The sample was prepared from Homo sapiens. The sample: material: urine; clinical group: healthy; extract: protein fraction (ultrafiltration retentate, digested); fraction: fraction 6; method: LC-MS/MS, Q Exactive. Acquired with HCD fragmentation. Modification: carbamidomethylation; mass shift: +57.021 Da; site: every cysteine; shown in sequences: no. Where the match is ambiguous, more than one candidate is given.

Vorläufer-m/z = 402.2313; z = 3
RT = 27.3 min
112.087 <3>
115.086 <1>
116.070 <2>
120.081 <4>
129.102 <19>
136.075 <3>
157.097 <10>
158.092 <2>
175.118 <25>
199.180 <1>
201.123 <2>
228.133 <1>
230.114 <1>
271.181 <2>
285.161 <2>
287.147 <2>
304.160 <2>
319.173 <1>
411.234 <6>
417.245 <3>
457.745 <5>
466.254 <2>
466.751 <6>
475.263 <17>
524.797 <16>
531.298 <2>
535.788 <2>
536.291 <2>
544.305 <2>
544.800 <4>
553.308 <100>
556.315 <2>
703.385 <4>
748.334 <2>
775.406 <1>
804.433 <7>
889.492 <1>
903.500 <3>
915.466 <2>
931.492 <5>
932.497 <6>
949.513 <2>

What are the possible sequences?
VGVQTFRLER
Estimated confidence: 0.99
Close rivals: nothing close

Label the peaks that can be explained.
imm(R-NH3) = 112.087; imm(F) = 120.081; a2 = 129.102; b2 = 157.097; y1-NH3 = 158.092; y1 = 175.118; internal-VQ = 228.133; internal-QT = 230.114; y2 = 304.160; y6++ = 411.234; y3 = 417.245; y7-H2O++ = 466.254; y7-NH3++ = 466.751; y7++ = 475.263; y8++ = 524.797; y9-H2O++ = 544.305; y9-NH3++ = 544.800; y9++ = 553.308; y4-NH3 = 556.315; y5-NH3 = 703.385; y6-NH3 = 804.433; y7-NH3 = 932.497; y7 = 949.513

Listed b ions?
b2.

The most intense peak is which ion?
m/z 553.308 corresponds to y9++, i.e. the last 9 residues (GVQTFRLER), charge 2+.